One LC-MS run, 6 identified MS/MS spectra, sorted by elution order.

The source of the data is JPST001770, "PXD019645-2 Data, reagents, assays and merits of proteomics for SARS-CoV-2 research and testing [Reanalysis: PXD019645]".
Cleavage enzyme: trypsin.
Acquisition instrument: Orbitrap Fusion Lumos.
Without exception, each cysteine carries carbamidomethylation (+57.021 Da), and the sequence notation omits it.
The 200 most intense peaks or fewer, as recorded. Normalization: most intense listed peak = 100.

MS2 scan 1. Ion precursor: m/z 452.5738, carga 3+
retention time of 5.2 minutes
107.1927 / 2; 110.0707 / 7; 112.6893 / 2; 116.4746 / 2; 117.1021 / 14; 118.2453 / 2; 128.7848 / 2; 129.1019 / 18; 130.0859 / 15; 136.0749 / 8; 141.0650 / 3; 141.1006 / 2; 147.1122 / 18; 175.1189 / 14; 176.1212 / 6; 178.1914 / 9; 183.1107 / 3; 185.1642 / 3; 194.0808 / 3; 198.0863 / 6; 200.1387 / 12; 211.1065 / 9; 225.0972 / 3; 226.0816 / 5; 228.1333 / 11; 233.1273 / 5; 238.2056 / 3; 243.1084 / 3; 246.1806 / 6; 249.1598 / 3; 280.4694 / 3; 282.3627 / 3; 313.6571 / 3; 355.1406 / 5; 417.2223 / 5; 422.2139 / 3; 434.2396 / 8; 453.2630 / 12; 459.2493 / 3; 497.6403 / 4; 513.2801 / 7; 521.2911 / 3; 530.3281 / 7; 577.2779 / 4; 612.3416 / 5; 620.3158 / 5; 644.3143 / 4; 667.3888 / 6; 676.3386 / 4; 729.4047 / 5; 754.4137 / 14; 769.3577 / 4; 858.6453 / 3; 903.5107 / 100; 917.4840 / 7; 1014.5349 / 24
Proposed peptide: VQNPYSHGNIVK
P(correct): 99%
Bonds covered: 8 of 11
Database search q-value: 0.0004
Peak labels:
* 110.0707 = Imm-H
* 129.1019 = y1-H2O
* 130.0859 = y1-NH3
* 136.0749 = Imm-Y
* 147.1122 = y1
* 200.1387 = a2
* 211.1065 = b2-NH3
* 228.1333 = b2
* 246.1806 = y2
* 422.2139 = internal-HGNI
* 459.2493 = y8++
* 530.3281 = y5
* 667.3888 = y6
* 754.4137 = y7
* 917.4840 = y8
* 1014.5349 = y9

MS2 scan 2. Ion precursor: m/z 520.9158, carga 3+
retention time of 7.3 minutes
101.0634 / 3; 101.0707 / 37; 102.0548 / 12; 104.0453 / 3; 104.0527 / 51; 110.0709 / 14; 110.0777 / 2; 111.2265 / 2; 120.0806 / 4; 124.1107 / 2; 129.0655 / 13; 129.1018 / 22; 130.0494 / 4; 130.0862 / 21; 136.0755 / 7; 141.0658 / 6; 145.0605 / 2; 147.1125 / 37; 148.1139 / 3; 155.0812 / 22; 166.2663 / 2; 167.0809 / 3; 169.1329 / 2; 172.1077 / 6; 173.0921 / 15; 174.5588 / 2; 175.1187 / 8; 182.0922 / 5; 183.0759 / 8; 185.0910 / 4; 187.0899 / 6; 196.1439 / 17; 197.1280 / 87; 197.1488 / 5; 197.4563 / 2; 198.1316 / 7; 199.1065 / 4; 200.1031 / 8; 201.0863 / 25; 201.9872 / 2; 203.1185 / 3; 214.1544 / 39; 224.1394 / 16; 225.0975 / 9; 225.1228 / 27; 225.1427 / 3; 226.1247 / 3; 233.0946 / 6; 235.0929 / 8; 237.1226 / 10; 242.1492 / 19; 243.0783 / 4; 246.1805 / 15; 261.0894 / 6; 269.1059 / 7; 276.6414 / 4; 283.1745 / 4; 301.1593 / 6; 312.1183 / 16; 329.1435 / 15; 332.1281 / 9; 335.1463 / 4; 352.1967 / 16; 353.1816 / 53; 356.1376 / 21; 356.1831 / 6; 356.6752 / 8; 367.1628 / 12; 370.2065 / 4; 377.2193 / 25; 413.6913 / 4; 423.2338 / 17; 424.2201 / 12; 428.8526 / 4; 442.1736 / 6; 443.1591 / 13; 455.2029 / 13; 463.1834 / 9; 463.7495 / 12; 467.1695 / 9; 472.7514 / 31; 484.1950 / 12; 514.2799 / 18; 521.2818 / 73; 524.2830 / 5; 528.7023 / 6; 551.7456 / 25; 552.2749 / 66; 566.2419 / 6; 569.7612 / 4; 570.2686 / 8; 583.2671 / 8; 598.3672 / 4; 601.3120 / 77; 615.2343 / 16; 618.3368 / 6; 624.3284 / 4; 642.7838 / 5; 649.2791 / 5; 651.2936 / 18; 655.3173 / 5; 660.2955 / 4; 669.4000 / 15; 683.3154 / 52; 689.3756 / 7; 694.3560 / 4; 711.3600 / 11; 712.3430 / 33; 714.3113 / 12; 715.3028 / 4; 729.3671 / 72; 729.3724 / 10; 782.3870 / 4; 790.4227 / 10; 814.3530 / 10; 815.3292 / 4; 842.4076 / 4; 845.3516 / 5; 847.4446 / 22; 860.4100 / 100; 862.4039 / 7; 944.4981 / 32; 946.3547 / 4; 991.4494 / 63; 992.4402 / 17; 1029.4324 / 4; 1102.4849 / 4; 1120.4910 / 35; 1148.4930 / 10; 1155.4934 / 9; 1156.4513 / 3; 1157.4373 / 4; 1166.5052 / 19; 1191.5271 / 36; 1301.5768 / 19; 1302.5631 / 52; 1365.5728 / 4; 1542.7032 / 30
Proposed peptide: QLQAEMMQSHMVK
P(correct): 99%
Bonds covered: 11 of 12
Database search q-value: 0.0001
Peak labels:
* 101.0707 = a1
* 102.0548 = Imm-E
* 104.0527 = Imm-M
* 110.0709 = Imm-H
* 129.1018 = y1-H2O
* 130.0862 = y1-NH3
* 147.1125 = y1
* 148.1139 = y1 13C
* 172.1077 = internal-QA-CO
* 173.0921 = internal-AE-CO
* 183.0759 = internal-AE-H2O
* 200.1031 = internal-QA
* 201.0863 = internal-AE
* 214.1544 = a2
* 224.1394 = b2-H2O
* 225.0975 = internal-SH
* 225.1228 = b2-NH3
* 225.1427 = b2-H2O 13C
* 226.1247 = b2-NH3 13C
* 233.0946 = internal-EM-CO
* 242.1492 = b2
* 243.0783 = internal-EM-H2O
* 246.1805 = y2
* 261.0894 = internal-EM
* 269.1059 = internal-HM
* 301.1593 = y5++
* 329.1435 = internal-QAE
* 332.1281 = internal-AEM
* 352.1967 = b3-H2O
* 353.1816 = b3-NH3
* 356.1376 = internal-SHM
* 356.1831 = y6-H2O++
* 356.6752 = y6-NH3++
* 370.2065 = b3
* 377.2193 = y3
* 423.2338 = b4-H2O
* 424.2201 = b4-NH3
* 455.2029 = internal-SHMV
* 484.1950 = internal-MQSH
* 514.2799 = y4
* 551.7456 = y9-H2O++
* 552.2749 = b5-H2O
* 601.3120 = y5
* 649.2791 = b11-H2O++
* 651.2936 = y11-H2O++
* 660.2955 = y11++
* 683.3154 = b6-H2O
* 711.3600 = y6-H2O
* 712.3430 = y6-NH3
* 729.3724 = y6
* 814.3530 = b7-H2O
* 860.4100 = y7
* 991.4494 = y8
* 1102.4849 = y9-H2O
* 1120.4910 = y9
* 1166.5052 = b10-H2O
* 1191.5271 = y10
* 1301.5768 = y11-H2O
* 1302.5631 = y11-NH3

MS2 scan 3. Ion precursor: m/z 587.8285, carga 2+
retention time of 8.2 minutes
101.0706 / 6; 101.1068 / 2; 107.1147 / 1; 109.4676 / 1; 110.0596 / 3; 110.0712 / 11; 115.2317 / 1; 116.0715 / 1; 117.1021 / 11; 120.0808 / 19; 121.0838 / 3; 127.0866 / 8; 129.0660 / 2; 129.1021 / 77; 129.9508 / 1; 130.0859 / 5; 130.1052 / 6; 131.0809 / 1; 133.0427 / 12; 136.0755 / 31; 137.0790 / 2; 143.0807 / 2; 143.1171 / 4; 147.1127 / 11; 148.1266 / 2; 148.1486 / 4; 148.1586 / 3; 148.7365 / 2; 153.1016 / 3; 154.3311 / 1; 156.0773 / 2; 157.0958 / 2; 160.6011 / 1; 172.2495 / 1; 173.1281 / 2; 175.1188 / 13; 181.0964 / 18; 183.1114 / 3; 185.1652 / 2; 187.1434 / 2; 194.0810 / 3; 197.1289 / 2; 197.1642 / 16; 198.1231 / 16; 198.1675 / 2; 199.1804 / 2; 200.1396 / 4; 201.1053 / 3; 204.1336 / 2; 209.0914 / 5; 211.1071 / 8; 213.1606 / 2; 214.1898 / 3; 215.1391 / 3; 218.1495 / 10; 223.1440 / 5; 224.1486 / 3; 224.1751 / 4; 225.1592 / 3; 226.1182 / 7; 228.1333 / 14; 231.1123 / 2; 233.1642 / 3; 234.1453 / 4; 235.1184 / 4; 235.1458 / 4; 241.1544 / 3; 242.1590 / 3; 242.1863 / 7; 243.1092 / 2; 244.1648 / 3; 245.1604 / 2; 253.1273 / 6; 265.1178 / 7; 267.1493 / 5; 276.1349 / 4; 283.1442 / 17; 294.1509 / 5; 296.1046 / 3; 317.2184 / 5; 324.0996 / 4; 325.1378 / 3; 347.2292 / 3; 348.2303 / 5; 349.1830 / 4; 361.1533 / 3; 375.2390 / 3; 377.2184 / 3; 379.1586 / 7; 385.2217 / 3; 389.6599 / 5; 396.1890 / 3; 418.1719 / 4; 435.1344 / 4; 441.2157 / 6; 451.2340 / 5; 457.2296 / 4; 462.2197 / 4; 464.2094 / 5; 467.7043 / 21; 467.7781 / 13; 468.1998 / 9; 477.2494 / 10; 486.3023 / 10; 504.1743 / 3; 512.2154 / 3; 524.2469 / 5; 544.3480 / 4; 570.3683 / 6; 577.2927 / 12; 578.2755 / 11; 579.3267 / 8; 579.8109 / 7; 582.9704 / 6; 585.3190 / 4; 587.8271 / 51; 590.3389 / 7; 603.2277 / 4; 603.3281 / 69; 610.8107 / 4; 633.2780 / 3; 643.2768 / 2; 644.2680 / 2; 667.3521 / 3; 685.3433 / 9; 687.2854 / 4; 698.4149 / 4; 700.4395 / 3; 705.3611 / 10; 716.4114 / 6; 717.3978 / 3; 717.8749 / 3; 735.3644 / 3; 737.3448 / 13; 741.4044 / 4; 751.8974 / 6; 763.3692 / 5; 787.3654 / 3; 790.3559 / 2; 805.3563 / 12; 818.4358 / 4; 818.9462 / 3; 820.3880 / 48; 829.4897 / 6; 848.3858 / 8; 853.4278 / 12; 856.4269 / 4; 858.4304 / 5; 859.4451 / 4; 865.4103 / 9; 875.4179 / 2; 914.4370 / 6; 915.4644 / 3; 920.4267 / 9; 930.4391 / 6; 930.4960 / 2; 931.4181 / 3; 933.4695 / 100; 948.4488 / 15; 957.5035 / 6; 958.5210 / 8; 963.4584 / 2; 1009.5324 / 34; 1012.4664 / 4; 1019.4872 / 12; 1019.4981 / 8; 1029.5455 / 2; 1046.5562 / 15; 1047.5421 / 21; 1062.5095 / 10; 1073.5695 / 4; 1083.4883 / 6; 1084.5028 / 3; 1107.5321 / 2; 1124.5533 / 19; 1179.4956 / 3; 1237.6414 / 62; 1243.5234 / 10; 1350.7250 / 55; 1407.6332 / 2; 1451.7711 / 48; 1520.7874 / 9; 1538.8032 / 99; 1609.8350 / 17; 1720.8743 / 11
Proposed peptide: KILDDICVAK
P(correct): 99%
Bonds covered: 9 of 9
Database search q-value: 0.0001
Peak labels:
* 101.1068 = a1
* 129.1021 = y1-H2O
* 130.0859 = y1-NH3
* 130.1052 = y1-H2O 13C
* 133.0427 = Imm-C(cam)
* 147.1127 = y1
* 200.1396 = y2-H2O
* 214.1898 = a2
* 218.1495 = y2
* 224.1751 = b2-H2O
* 225.1592 = b2-NH3
* 242.1863 = b2
* 317.2184 = y3
* 477.2494 = y4
* 585.3190 = b5
* 587.8271 = parent++
* 590.3389 = y5
* 698.4149 = b6
* 705.3611 = y6
* 820.3880 = y7
* 858.4304 = b7
* 915.4644 = y8-H2O
* 933.4695 = y8
* 957.5035 = b8
* 1046.5562 = y9
Likely co-fragmented peptide: VGHSTAHDEIIPMSIR, 3+, precursor 588.30. Ions: b2 157.0958, y1 175.1188, y5 603.3281, y6 716.4114, b8 805.3563, y9 1073.5695

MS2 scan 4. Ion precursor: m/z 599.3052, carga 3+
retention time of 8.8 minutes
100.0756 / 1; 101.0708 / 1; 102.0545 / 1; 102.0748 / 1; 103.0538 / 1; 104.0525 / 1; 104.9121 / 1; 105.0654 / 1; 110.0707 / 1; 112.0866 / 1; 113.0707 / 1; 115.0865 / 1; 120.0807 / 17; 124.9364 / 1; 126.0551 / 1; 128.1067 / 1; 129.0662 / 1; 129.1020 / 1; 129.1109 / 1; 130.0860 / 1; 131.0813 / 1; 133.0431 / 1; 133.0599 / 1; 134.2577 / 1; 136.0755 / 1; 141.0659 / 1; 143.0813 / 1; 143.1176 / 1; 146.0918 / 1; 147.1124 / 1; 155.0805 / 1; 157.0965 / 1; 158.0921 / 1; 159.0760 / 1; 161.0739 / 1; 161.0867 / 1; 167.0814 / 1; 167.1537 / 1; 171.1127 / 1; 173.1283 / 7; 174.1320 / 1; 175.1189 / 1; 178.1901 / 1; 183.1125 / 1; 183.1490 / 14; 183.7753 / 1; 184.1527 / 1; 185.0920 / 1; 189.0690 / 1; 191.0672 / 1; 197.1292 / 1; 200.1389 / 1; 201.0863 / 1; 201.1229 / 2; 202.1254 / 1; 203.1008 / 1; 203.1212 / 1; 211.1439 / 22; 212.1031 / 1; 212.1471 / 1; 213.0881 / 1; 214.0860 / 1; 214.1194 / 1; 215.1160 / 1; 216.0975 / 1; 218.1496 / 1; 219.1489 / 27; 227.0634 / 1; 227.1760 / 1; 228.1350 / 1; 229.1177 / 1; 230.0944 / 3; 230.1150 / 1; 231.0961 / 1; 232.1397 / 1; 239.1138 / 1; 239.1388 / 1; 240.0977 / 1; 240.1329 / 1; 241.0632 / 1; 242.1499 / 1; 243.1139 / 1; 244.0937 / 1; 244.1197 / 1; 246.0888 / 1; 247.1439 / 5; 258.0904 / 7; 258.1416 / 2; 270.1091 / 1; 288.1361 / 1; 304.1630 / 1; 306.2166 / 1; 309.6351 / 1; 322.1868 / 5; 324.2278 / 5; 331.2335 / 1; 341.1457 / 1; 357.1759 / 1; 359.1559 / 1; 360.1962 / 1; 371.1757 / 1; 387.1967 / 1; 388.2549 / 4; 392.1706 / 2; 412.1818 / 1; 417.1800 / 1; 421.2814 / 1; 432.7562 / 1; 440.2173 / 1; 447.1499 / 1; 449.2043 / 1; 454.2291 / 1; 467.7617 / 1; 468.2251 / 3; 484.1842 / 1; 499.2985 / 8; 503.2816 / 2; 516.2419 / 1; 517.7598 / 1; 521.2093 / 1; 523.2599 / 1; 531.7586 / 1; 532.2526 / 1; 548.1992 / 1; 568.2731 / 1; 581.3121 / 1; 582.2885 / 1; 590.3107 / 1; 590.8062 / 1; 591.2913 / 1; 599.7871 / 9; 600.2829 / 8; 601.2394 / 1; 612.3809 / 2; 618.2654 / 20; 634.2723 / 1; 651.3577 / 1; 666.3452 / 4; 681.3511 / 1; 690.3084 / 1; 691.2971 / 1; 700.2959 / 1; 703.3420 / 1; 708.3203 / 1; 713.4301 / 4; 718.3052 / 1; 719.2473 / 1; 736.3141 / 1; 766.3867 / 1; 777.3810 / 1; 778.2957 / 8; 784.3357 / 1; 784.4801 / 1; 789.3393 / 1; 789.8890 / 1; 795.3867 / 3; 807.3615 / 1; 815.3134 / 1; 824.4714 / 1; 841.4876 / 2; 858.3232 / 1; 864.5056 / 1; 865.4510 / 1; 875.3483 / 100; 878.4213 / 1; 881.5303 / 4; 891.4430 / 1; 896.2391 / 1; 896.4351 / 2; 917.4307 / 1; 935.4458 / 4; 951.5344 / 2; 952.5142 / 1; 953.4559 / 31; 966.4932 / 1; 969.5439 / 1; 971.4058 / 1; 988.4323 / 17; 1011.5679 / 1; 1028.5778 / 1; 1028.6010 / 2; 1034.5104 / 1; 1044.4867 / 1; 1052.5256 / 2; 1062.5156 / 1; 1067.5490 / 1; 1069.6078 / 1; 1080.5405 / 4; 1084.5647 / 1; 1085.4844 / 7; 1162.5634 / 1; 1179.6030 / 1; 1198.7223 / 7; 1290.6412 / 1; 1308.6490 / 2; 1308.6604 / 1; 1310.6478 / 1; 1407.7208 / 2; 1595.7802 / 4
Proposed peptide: SIGMVEVNTVDKYQGR
P(correct): 90%
Bonds covered: 14 of 15
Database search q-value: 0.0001
Peak labels:
* 101.0708 = Imm-Q
* 102.0545 = Imm-E
* 102.0748 = Imm-Q 13C
* 104.0525 = Imm-M
* 112.0866 = Imm-R-NH3
* 136.0755 = Imm-Y
* 158.0921 = y1-NH3
* 173.1283 = a2
* 174.1320 = a2 13C
* 175.1189 = y1
* 183.1125 = b2-H2O
* 201.1229 = b2
* 202.1254 = b2 13C
* 215.1160 = y2-NH3
* 232.1397 = y2
* 240.1329 = b3-H2O
* 258.1416 = b3
* 360.1962 = y3
* 371.1757 = b4-H2O
* 523.2599 = y4
* 590.3107 = y10++
* 651.3577 = y5
* 766.3867 = y6
* 789.8890 = y14-NH3++
* 865.4510 = y7
* 966.4932 = y8
* 1080.5405 = y9
* 1179.6030 = y10
* 1290.6412 = y11-H2O
* 1308.6490 = y11
* 1407.7208 = y12
* 1595.7802 = y14
Likely co-fragmented peptide: LDQQTLPLGGR, 2+, precursor 599.33. Ions: b2 229.1177, b3 357.1759, y5 499.2985, y6 612.3809, y7 713.4301, y8 841.4876, y9 969.5439, y10 1084.5647

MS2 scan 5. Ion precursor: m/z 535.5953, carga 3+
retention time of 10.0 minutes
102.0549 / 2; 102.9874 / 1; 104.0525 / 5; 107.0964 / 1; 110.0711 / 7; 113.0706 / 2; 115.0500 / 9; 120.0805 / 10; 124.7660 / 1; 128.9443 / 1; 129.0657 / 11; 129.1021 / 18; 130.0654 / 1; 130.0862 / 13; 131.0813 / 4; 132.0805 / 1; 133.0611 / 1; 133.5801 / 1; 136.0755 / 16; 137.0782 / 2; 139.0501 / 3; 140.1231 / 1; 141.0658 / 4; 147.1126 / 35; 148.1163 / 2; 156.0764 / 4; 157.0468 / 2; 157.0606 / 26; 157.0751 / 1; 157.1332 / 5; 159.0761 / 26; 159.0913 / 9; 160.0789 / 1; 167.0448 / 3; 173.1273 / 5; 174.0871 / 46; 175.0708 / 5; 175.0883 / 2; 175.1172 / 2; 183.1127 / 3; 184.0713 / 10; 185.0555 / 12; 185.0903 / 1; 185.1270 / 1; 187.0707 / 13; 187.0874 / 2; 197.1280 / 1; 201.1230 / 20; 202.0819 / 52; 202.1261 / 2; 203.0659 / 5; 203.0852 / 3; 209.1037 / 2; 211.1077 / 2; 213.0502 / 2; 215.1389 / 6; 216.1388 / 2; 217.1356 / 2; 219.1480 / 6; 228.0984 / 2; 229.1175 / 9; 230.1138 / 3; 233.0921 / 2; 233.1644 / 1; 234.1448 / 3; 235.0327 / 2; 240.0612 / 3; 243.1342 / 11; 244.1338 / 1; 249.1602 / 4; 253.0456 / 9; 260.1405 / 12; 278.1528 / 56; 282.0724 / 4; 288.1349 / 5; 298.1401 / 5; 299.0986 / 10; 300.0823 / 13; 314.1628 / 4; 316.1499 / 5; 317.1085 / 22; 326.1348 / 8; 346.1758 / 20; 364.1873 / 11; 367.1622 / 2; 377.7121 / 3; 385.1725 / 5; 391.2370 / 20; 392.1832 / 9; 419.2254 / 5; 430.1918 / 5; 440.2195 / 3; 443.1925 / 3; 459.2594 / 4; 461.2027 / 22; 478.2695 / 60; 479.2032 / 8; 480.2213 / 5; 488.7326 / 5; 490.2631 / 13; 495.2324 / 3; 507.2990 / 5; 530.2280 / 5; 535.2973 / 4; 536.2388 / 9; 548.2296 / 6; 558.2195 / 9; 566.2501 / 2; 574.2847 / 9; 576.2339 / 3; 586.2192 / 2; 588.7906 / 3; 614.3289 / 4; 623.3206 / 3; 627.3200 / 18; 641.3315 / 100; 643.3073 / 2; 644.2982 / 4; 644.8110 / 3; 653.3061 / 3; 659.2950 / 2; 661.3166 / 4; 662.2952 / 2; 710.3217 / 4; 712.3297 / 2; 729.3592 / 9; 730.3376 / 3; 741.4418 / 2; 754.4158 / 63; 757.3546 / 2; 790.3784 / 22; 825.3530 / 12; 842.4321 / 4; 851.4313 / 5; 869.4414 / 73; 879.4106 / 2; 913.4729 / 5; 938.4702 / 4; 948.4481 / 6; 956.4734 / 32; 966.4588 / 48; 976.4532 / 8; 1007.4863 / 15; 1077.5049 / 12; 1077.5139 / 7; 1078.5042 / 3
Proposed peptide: DALEVTWYHAANSK
P(correct): 99%
Bonds covered: 11 of 13
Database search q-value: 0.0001
Peak labels:
* 102.0549 = Imm-E
* 110.0711 = Imm-H
* 129.1021 = y1-H2O
* 130.0862 = y1-NH3
* 136.0755 = Imm-Y
* 137.0782 = Imm-Y 13C
* 147.1126 = y1
* 148.1163 = y1 13C
* 159.0761 = a2
* 159.0913 = Imm-W
* 160.0789 = a2 13C
* 187.0707 = b2
* 234.1448 = y2
* 314.1628 = y6++
* 419.2254 = y4
* 480.2213 = y8-NH3++
* 488.7326 = y8++
* 490.2631 = y5
* 588.7906 = y10++
* 627.3200 = y6
* 644.2982 = y11-H2O++
* 644.8110 = y11-NH3++
* 653.3061 = y11++
* 790.3784 = y7
* 976.4532 = y8
* 1077.5139 = y9
Likely co-fragmented peptide: NSDLYSIMK, 2+, precursor 535.76. Ions: b2 202.0819, y2 278.1528, b3 317.1085, y3 391.2370, b4 430.1918, y4 478.2695, y5 641.3315, y6 754.4158, y7 869.4414, y8 956.4734

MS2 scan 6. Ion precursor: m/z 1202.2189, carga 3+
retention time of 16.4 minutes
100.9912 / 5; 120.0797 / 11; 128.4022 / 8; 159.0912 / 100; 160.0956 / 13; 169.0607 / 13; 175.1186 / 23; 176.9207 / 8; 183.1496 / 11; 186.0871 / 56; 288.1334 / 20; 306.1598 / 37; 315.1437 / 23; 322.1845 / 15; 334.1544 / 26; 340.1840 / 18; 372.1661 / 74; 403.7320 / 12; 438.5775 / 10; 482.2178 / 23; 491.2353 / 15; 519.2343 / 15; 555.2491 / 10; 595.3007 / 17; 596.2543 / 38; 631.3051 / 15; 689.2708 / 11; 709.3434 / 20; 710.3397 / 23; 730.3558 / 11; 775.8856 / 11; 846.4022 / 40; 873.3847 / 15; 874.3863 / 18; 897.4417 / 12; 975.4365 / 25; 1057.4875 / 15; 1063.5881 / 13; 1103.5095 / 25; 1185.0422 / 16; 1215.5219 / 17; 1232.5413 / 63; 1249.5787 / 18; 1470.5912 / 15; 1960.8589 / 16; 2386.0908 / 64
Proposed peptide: GQWFIDGTWQPLEEEESNLIEQEHLNCFR
P(correct): 90%
Bonds covered: 13 of 28
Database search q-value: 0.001
Peak labels:
* 120.0797 = Imm-F
* 159.0912 = Imm-W
* 160.0956 = Imm-W 13C
* 169.0607 = b2-NH3
* 175.1186 = y1
* 186.0871 = b2
* 288.1334 = internal-TW
* 306.1598 = internal-WF-CO
* 315.1437 = internal-QW
* 322.1845 = y2
* 334.1544 = internal-WF
* 340.1840 = internal-PLE
* 372.1661 = b3
* 482.2178 = y3
* 491.2353 = a4
* 519.2343 = b4
* 596.2543 = y4
* 709.3434 = y5
* 846.4022 = y6
* 975.4365 = y7
* 1103.5095 = y8
* 1185.0422 = y19-NH3++
* 1215.5219 = y9-NH3
* 1232.5413 = y9
* 2386.0908 = y19